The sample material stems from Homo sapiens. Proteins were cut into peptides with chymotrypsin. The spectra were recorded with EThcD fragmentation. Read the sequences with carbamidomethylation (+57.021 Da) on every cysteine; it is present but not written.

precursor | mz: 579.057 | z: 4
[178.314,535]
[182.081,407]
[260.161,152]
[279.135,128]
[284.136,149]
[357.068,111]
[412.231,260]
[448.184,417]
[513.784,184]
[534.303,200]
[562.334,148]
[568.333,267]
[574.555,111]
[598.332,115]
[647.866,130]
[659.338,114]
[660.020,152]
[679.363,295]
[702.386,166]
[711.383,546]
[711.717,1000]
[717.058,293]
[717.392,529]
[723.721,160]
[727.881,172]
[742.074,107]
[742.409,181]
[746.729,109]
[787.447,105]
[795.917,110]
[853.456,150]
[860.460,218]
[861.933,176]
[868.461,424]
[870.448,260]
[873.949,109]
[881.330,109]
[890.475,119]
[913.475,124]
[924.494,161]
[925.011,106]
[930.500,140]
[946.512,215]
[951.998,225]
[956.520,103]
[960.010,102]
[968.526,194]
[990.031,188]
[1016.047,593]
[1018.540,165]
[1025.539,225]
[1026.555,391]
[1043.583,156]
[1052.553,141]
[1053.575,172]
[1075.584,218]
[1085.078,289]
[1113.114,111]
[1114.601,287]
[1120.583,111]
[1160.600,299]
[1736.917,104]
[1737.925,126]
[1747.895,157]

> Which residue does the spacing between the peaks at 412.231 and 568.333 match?
A residue mass of 156.101, that of arginine (R), matches the observed gap of 156.102.

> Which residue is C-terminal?
Y = tyrosine.

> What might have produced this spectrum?
EHKRKELEQVCNPIISGLY - 0.99

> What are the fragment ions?
y1 = 182.081 | y16 2+ = 960.010 | z8 = 860.460 | z15 2+ = 873.949 | z16 2+ = 951.998 | z17 2+ = 1016.047 | b18 3+ = 711.383 | c2 = 284.136 | c3 = 412.231 | c4 = 568.333 | c8 2+ = 534.303 | c9 2+ = 598.332 | c10 2+ = 647.866 | c11 2+ = 727.881 | c15 2+ = 946.512 | c16 2+ = 990.031 | c17 2+ = 1018.540 | c17 3+ = 679.363 | c18 3+ = 717.058 | z15+H = 1747.895 | parent-H2O 4+ = 574.555 | b18 3+ 13C = 711.717 | c18 3+ 13C = 717.392

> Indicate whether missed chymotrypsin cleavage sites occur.
2 altogether: after L7 and L18.

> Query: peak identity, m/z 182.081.
The peak at m/z 182.081 is y1: the last residue (Y), charge 1+.

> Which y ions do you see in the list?
y1 and y16.

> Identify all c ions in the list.
c2, c3, c4, c8, c9, c10, c11, c15, c16, c17 and c18.